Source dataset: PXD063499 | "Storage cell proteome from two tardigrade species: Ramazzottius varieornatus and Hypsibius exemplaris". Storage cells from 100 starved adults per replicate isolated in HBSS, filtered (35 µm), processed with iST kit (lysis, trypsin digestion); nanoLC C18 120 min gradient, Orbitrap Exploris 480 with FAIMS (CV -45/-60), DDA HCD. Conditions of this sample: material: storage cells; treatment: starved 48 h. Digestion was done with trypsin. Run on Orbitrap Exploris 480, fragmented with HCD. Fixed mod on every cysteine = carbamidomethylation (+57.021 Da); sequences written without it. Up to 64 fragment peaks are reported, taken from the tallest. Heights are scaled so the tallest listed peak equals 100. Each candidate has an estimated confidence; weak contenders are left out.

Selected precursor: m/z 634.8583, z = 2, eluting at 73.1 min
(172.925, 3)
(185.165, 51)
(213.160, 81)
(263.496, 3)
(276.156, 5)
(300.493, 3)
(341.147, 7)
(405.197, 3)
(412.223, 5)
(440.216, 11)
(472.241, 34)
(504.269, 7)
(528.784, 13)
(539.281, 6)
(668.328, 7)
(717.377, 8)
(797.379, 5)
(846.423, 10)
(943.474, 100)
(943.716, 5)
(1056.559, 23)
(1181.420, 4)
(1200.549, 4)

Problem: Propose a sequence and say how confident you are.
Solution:
  LVIPENVVEEK (prob. 0.99)

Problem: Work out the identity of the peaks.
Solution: 185.165 [a2+], 213.160 [b2+], 276.156 [y2+], 341.147 [int. PEN], 405.197 [y3+], 440.216 [int. PENV], 472.241 [y8++], 504.269 [y4+], 528.784 [y9++], 539.281 [int. PENVV], 668.328 [int. PENVVE], 717.377 [y6+], 846.423 [y7+], 943.474 [y8+], 1056.559 [y9+]

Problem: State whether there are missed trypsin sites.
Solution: None were missed.

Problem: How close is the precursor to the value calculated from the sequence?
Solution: Against the calculated m/z of 634.8585, the error is -0.3 ppm.

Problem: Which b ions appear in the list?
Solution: b2.